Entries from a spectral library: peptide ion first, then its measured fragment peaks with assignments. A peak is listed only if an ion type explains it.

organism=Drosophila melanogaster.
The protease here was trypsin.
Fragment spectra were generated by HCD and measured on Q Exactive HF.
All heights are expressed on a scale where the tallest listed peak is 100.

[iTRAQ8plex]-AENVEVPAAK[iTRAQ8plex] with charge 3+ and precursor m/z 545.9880
[
847.43: 62 b5
718.39: 35 b4
690.43: 46 y4
619.33: 78 b3
593.38: 29 y3
522.35: 41 y2
505.28: 11 b2
451.31: 100 y1
376.24: 35 b1
305.20: 36 whole tag
102.05: 50 E immonium
]
Match confidence: almost certain